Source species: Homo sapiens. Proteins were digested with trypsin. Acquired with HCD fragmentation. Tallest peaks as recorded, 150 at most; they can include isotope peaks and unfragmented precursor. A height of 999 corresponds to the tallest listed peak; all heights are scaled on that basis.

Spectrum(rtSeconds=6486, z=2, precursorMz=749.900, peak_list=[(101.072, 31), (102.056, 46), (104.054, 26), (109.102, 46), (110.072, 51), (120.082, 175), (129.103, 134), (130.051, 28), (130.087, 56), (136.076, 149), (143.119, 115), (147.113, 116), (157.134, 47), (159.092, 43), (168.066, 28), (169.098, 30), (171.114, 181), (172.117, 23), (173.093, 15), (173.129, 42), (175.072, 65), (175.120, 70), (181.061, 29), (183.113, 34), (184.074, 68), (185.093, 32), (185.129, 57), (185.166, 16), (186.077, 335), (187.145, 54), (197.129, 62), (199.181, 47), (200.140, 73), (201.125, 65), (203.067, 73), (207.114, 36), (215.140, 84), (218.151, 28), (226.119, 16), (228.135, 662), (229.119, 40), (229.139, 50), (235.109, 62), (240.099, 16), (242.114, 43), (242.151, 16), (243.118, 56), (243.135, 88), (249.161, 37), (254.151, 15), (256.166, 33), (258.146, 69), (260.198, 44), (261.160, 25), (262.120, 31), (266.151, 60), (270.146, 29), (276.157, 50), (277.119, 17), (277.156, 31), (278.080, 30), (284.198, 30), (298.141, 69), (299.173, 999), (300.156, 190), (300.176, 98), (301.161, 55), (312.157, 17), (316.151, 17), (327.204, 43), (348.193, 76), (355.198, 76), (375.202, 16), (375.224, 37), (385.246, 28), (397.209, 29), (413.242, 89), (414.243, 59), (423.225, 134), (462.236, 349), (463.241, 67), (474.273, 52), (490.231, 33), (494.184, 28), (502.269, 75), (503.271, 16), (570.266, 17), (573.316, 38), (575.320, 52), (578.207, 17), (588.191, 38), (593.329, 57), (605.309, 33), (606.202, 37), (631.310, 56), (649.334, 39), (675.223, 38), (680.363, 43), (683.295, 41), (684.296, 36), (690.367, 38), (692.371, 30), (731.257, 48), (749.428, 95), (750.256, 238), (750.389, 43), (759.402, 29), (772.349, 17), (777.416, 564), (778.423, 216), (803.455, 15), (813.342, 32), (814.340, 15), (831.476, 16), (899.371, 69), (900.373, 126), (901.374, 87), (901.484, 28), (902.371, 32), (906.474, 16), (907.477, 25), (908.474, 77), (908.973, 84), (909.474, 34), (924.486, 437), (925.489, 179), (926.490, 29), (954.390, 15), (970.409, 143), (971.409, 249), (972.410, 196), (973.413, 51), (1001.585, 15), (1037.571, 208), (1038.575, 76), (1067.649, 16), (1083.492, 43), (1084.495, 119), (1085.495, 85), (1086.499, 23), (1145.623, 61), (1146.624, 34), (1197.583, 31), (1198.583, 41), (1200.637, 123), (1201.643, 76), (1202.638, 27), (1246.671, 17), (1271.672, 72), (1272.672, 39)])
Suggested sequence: (+43.01)-AIAYLFPSGLFEK
Reliability: 99%
Modified residues: carbamylation on the N-terminus
Matched intensity: 55%
Backbone bonds with an ion: 10 of 12
Source protein: Small ribosomal subunit protein uS9m (MRPS9, P82933)
Position in protein: 107-119
Order not fixed by the main ion series: A1-I2, G9-L10
Fragment assignments: b3 = 299.173; b2 = 228.135; y7 = 777.416; y8 = 924.486; b4 = 462.236; y7 isotope = 778.423; y9 = 1037.571; internal GL = 171.114; y8 isotope = 925.489; F immonium = 120.082; Y immonium = 136.076; y3 = 423.225; y1-H2O = 129.103; y10 = 1200.637; y1 = 147.113; internal GL-CO = 143.119; b3 isotope = 300.176; y9 isotope = 1038.575; internal PSGL = 355.198; internal IAY = 348.193; y10 isotope = 1201.643; internal PSGLF = 502.269; a2 = 200.140; y11 = 1271.672; y2-H2O = 258.146; b4 isotope = 463.241; internal AY = 235.109; internal IA = 185.129; y5 = 593.329; y1-NH3 = 130.087; internal PSGLFE = 631.310; b5 = 575.320; b2 isotope = 229.139; y2 = 276.157; internal IA-CO = 157.134; E immonium = 102.056; y6 = 680.363; internal PSG = 242.114; y11 isotope = 1272.672; internal YL-CO = 249.161; internal AY-CO = 207.114; internal PS = 185.093; internal YL = 277.156; y8 2nd isotope = 926.490; y7-H2O = 759.402; y10 2nd isotope = 1202.638; internal LF = 261.160; internal GL isotope = 172.117; internal FE = 277.119; b8 = 906.474; internal PSGLF isotope = 503.271